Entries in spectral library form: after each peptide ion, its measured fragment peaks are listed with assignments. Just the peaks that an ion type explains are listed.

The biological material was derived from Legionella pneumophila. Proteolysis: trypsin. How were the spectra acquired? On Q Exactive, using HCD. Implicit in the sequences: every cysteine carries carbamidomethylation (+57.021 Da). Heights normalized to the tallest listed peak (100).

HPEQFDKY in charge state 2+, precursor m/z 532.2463
101.071 / 4 [Imm-Q]
110.072 / 100 [Imm-H]
120.081 / 12 [Imm-F]
136.076 / 24 [Imm-Y]
182.081 / 15 [y(1)]
199.108 / 5 [int(PE-CO)]
227.103 / 8 [int(PE)]
235.119 / 43 [b(2)]
244.129 / 10 [int(DK)]
310.176 / 17 [y(2)]
346.151 / 30 [b(3)-H2O]
355.161 / 13 [int(PEQ)]
425.203 / 4 [y(3)]
463.716 / 7 [y(7)²⁺]
474.210 / 6 [b(4)-H2O]
492.220 / 9 [b(4)]
502.230 / 5 [int(PEQF)]
523.240 / 8 [prec-H2O²⁺]
617.257 / 22 [int(PEQFD)]
621.278 / 6 [b(5)-H2O]
639.288 / 8 [b(5)]
736.305 / 36 [b(6)-H2O]
745.352 / 8 [int(PEQFDK)]
754.315 / 20 [b(6)]
829.372 / 6 [y(6)]
864.400 / 8 [b(7)-H2O]
882.410 / 4 [b(7)]
926.425 / 26 [y(7)]
Reliability: 0.99

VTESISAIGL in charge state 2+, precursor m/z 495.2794
132.102 / 60 [y(1)]
171.113 / 18 [y(2)-H2O]
173.128 / 10 [a(2)]
183.113 / 7 [b(2)-H2O]
185.128 / 4 [int(AI)]
189.123 / 100 [y(2)]
201.123 / 16 [b(2)]
231.097 / 5 [int(TE)]
272.160 / 11 [int(ISA)]
300.119 / 12 [int(TES-H2O)]
302.207 / 10 [y(3)]
312.155 / 10 [b(3)-H2O]
318.129 / 5 [int(TES)]
399.187 / 12 [b(4)-H2O]
417.197 / 5 [b(4)]
512.271 / 6 [b(5)-H2O]
599.304 / 4 [b(6)-H2O]
670.340 / 9 [b(7)-H2O]
688.350 / 4 [b(7)]
Reliability: 0.99

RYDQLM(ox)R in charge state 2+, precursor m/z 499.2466
101.071 / 1 [Imm-Q]
112.087 / 2 [Imm-R-NH3]
136.076 / 2 [Imm-Y]
157.108 / 2 [y(1)-H2O]
158.092 / 2 [y(1)-NH3]
175.119 / 12 [y(1)]
435.198 / 12 [b(3)]
467.249 / 100 [prec-CH4SO²⁺]
490.243 / 2 [prec-H2O²⁺]
490.732 / 2 [prec-NH3²⁺]
563.258 / 4 [b(4)]
563.297 / 3 [y(4)]
614.325 / 1 [y(5)-CH4SO]
648.346 / 2 [a(5)]
676.341 / 5 [b(5)]
759.378 / 4 [b(6)-CH4SO]
777.388 / 4 [y(6)-CH4SO]
823.378 / 1 [b(6)]
841.385 / 2 [y(6)]
Reliability: 0.99